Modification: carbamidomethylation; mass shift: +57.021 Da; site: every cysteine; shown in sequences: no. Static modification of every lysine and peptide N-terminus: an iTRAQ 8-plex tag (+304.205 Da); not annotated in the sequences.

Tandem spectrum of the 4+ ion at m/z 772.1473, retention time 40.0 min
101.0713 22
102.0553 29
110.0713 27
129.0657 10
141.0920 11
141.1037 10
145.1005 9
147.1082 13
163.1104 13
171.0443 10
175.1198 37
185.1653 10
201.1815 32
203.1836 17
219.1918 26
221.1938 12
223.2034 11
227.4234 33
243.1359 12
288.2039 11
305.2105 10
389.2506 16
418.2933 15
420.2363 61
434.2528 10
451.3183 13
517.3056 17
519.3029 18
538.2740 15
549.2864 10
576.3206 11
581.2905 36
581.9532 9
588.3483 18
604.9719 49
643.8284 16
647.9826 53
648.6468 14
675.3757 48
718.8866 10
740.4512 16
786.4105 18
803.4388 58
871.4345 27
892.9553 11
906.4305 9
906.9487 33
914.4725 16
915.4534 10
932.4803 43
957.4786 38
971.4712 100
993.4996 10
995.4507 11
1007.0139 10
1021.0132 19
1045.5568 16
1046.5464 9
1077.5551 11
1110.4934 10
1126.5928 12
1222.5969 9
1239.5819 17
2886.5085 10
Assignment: DVGCSGLHRPQTEAEVLEQSAQTLR
P(correct): 99%
Protein match: Ras GTPase-activating protein 4B (LOC102184306, A0A452G8W3)
Protein positions: 392-416
Organism: Capra hircus
Peaks accounted for:
101.0713 22 immonium Q
102.0553 29 immonium E
110.0713 27 immonium H
129.0657 10 n/a
141.0920 11 n/a
141.1037 10 n/a
145.1005 9 n/a
147.1082 13 n/a
163.1104 13 n/a
171.0443 10 n/a
175.1198 37 y1
185.1653 10 n/a
201.1815 32 n/a
203.1836 17 n/a
219.1918 26 n/a
221.1938 12 n/a
223.2034 11 n/a
227.4234 33 n/a
243.1359 12 int LE
288.2039 11 y2
305.2105 10 cleaved tag
389.2506 16 y3
418.2933 15 n/a
420.2363 61 b1
434.2528 10 n/a
451.3183 13 n/a
517.3056 17 y4
519.3029 18 b2
538.2740 15 b12 3+
549.2864 10 n/a
576.3206 11 b3
581.2905 36 b13 3+
581.9532 9 n/a
588.3483 18 y5
604.9719 49 b14 3+
643.8284 16 b9 2+
647.9826 53 b15 3+
648.6468 14 n/a
675.3757 48 y6
718.8866 10 n/a
740.4512 16 n/a
786.4105 18 y7-NH3
803.4388 58 y7
871.4345 27 b13 2+
892.9553 11 n/a
906.4305 9 n/a
906.9487 33 b14 2+
914.4725 16 y8-H2O
915.4534 10 y8-NH3
932.4803 43 y8
957.4786 38 n/a
971.4712 100 b15 2+
993.4996 10 b7
995.4507 11 n/a
1007.0139 10 n/a
1021.0132 19 b16 2+
1045.5568 16 y9
1046.5464 9 n/a
1077.5551 11 b17 2+
1110.4934 10 n/a
1126.5928 12 n/a
1222.5969 9 n/a
1239.5819 17 n/a
2886.5085 10 n/a

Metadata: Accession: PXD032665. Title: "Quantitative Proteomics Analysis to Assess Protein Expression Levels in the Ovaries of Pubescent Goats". The sample comes from Capra hircus. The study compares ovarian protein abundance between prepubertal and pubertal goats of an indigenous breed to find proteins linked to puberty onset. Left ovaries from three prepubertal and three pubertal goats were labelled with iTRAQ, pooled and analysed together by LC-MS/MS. Protein digestion was performed with trypsin. Data were collected on Q Exactive HF.